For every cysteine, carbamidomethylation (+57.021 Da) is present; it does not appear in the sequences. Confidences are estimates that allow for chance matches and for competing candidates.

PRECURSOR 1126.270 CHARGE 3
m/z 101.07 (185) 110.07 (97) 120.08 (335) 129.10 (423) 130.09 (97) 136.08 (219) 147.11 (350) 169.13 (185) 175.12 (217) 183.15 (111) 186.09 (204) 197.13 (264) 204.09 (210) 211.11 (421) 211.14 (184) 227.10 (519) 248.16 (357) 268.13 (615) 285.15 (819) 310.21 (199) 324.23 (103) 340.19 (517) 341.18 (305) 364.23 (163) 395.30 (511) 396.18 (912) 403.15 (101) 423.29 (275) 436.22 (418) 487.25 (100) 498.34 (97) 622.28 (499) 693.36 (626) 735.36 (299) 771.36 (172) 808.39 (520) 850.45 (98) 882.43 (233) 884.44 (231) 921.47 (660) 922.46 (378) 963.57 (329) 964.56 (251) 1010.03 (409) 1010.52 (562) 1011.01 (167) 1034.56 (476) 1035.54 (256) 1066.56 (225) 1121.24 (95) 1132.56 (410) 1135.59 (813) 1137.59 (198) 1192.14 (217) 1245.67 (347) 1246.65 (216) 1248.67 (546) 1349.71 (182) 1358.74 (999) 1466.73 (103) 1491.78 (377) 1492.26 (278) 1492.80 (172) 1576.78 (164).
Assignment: LD(-h2o)GQPELFIHIIPDKTNNTLTIIDSGIGMTK (probable, 85%)
Mods: dehydration on D2 | Molecular formula: C151H246N38O47S | Neutral mass: 3375.788 Da
Peak annotations:
1358.74: b12
396.18: b4
1135.59: y11
921.47: y9
693.36: y7
268.13: b3
1248.67: y12
808.39: y8
227.10: int(PE)
340.19: int(PEL)
622.28: b6
1034.56: y10
129.10: y1-H2O
211.11: b2
436.22: y4
1132.56: b10
1010.03: y19 2+
248.16: y2
147.11: y1
1245.67: b11
120.08: Imm-F
735.36: b7
882.43: b8
1066.56: y20 2+
186.09: int(GQ)
101.07: Imm-Q
211.14: int(IP)
1349.71: y13
364.23: int(IHI)
183.15: int(IP-CO)
324.23: int(IIP)
487.25: int(PELF)
130.09: y1-NH3
110.07: Imm-H

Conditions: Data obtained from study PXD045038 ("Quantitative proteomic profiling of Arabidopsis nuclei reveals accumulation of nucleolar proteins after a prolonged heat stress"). Sample from Arabidopsis thaliana. The sample: strain: Col-0; material: seedling nuclei; time: 15-day-old seedlings; medium: MS medium with 1% sucrose; extract: nuclear protein extract. Proteolytic enzyme: trypsin. Instrument used: Q Exactive Plus.